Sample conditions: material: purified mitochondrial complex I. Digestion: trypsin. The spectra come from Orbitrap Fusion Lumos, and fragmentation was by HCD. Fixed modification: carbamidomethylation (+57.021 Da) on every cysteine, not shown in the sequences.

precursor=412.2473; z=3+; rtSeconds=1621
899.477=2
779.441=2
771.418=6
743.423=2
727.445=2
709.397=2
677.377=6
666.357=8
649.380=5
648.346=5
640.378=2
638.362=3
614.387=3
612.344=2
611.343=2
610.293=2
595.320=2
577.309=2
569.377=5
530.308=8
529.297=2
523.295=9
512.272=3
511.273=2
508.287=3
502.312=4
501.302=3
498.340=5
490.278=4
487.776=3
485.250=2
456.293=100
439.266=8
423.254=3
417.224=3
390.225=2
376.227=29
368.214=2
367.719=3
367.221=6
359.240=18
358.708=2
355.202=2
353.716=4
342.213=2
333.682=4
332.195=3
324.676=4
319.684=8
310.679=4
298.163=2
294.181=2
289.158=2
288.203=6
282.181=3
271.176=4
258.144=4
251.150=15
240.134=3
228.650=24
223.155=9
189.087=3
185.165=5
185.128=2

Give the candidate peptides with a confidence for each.
HLKESALPAIR
P(correct): 99%

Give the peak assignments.
288.203 is y2; 359.240 is y3; 456.293 is y4; 228.650 is y4++; 569.377 is y5; 727.445 is y7; 251.150 is b2; 508.287 is b4; 595.320 is b5; 298.163 is b5++; 666.357 is b6; 333.682 is b6++; 779.441 is b7; 390.225 is b7++; 271.176 is y2-NH3; 342.213 is y3-NH3; 439.266 is y4-NH3; 490.278 is b4-H2O; 577.309 is b5-H2O; 289.158 is b5-H2O++; 648.346 is b6-H2O; 324.676 is b6-H2O++; 223.155 is a2; 638.362 is a6; 185.128 is int AL; 240.134 is int KE-H2O; 258.144 is int KE; 282.181 is int ALP

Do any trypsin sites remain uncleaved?
Missed cleavage count: 1; located after K3.

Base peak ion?
That peak, m/z 456.293, is y4: the last 4 residues (PAIR), charge 1+.

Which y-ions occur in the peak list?
y2, y3, y4, y5 and y7.

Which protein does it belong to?
Vacuolar ATP synthase subunit e-like protein (CTHT_0012830, G0S198, Chaetomium thermophilum), residues 206 to 216.